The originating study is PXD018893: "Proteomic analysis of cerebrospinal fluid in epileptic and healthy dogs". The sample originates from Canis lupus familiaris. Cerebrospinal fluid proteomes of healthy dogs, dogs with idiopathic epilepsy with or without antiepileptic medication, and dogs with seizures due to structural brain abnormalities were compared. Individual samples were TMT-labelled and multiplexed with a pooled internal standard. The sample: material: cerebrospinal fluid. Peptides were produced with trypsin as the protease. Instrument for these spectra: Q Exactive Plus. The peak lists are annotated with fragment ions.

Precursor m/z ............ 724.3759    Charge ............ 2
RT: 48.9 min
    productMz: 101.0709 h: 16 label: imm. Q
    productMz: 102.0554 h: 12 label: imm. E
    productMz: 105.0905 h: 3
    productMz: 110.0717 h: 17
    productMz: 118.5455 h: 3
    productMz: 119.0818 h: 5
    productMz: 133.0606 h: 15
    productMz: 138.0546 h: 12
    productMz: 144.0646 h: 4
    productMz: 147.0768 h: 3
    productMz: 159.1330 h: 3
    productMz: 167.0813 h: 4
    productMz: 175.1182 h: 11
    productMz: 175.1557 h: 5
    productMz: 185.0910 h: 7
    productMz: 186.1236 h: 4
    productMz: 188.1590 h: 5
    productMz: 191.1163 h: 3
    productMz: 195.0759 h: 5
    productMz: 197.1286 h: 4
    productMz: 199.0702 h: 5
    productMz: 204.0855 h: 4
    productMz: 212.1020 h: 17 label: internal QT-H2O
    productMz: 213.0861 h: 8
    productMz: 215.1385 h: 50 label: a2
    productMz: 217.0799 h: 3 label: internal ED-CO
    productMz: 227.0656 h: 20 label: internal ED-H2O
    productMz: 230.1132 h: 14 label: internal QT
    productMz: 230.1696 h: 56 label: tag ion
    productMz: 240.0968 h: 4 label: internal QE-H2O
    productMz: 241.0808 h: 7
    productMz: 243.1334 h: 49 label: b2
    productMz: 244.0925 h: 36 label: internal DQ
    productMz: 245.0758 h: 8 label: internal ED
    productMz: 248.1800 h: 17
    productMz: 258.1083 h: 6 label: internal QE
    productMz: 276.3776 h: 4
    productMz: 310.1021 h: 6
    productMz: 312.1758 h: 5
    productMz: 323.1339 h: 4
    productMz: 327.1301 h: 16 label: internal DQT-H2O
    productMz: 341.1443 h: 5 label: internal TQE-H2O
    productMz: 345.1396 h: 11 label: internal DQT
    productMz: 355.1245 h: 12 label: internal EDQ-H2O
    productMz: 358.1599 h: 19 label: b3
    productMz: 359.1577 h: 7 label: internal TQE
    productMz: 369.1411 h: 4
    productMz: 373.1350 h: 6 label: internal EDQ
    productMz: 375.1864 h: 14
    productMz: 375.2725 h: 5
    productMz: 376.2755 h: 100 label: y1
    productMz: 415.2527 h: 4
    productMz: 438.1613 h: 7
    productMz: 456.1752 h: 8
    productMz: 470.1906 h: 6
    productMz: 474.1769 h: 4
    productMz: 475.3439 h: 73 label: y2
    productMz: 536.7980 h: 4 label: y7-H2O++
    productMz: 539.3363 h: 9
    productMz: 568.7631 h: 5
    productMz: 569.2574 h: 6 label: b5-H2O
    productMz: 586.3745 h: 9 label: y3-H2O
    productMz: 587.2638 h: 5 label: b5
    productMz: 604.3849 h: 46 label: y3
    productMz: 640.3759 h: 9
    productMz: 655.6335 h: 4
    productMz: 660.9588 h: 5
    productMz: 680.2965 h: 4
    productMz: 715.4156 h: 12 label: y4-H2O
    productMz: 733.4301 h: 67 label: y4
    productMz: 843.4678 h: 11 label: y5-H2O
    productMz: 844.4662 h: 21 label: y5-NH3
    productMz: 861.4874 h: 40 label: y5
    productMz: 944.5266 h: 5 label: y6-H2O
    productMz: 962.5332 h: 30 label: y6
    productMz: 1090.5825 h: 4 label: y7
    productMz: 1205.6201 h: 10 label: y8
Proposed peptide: IEDQTQEEVK(tmt), probability 0.99
PTMs: a TMT 6/10/11-plex tag on K10; Formula: C58[13C]4H103N14[15N]O24; Calculated monoisotopic mass: 1446.7405 Da; Error: -2.2 ppm; Bond coverage: 8 of 9; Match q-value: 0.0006; Order not shown by the fragments: I1-E2